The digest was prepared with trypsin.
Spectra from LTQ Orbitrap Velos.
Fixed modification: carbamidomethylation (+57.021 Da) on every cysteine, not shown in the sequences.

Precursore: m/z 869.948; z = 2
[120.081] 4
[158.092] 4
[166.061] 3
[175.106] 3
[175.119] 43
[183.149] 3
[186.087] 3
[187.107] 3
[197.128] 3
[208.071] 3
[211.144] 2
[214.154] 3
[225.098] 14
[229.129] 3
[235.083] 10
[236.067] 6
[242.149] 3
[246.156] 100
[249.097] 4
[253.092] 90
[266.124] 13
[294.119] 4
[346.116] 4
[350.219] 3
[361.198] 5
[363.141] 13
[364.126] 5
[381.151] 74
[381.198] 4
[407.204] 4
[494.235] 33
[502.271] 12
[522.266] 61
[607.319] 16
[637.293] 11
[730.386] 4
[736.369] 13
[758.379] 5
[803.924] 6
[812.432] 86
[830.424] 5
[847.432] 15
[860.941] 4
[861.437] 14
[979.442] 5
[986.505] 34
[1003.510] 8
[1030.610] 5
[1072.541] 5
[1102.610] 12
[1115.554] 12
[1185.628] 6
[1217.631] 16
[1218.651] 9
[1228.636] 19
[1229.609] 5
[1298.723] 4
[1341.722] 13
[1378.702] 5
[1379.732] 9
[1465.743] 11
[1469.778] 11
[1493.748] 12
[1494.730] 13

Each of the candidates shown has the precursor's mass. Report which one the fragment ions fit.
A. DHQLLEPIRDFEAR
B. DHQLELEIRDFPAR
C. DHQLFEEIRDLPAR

A, which is DHQLLEPIRDFEAR. Matched b and y ion counts: 14 for A, 9 for B and 7 for C.

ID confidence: 99%
Peak annotations:
175.119,y1
246.156,y2
522.266,y4
637.293,y5
502.271,y8++
812.432,y13++
253.092,b2
381.151,b3
494.235,b4
607.319,b5
736.369,b6
1102.610,b9
1217.631,b10
1493.748,b12
158.092,y1-NH3
229.129,y2-NH3
986.505,y8-NH3
1115.554,y9-NH3
1228.636,y10-NH3
1341.722,y11-NH3
1469.778,y12-NH3
803.924,y13-NH3++
235.083,b2-H2O
363.141,b3-H2O
364.126,b3-NH3
225.098,a2
1465.743,a12
860.941,precursor-H2O++
861.437,precursor-NH3++
183.149,int. PI-CO
211.144,int. PI
214.154,int. QL-CO
242.149,int. QL
266.124,int. HQ
758.379,int. PIRDFE
120.081,immonium F